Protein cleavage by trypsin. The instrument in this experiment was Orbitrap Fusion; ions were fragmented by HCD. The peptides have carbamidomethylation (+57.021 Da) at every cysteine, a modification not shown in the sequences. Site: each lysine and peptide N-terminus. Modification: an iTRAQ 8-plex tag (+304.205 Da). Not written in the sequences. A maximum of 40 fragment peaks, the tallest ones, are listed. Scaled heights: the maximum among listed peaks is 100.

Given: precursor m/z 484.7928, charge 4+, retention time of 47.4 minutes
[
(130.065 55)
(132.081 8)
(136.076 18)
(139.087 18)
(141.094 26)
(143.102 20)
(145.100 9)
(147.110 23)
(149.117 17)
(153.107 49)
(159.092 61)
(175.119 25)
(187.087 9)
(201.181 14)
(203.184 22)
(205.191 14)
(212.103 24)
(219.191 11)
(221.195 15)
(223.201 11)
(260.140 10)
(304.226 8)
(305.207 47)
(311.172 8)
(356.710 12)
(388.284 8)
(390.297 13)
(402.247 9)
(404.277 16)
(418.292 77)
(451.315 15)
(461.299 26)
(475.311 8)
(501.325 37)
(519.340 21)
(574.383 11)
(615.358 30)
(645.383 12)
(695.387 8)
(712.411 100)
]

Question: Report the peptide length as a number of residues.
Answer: Residues: 11.

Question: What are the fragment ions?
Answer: y1 +R (175.119); y3 +NL (402.247); y5 +NV (615.358); y6 +P (712.411); y6^2 (356.710); b2 +IT (519.340); y6-NH3 (695.387); int PN (212.103); int PNV (311.172); immonium W (159.092)

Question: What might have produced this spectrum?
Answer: ITWSKPNVNLR (prob. 0.99)

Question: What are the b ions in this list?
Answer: b2.

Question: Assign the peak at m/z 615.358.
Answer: The identity of the m/z 615.358 peak is y5: the last 5 residues (NVNLR), charge 1+.

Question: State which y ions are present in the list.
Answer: y1, y3, y5 and y6.

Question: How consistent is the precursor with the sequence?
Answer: The computed m/z is 484.7952; the error is therefore -4.9 ppm.